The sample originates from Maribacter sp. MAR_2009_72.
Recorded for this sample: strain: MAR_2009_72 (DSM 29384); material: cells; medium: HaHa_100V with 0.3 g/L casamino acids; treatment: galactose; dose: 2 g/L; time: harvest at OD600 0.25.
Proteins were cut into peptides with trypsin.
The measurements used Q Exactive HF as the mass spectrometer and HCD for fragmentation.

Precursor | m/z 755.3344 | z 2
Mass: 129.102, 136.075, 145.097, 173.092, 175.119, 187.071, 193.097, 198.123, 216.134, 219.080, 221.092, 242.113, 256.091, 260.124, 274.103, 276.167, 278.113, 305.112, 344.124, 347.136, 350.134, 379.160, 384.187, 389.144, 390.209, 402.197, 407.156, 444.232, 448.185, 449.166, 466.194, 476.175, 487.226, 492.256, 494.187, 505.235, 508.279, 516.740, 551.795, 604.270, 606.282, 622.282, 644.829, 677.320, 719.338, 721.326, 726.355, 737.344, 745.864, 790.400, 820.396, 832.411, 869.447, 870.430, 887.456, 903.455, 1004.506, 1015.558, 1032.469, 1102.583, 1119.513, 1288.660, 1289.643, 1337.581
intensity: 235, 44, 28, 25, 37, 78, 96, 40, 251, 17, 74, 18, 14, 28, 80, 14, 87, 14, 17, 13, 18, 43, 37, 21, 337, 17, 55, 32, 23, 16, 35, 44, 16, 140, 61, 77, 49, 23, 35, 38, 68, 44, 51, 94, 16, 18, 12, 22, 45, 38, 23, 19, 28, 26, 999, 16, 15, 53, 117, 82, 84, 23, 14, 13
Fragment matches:
  175.119 y1
  492.256 y4
  721.326 y6
  820.396 y7
  1032.469 y9
  516.740 y9++
  1119.513 y10
  1337.581 y12
  173.092 b2
  260.124 b3
  242.113 b3-H2O
  145.097 a2
  136.075 imm. Y
Top candidate: TASMSPDVNDPGYR 90%
Molecular formula: C62H96N18O24S; Precursor error: -1.5 ppm; Backbone bonds with an ion: 8 of 13; Observed mass: 1508.654 Da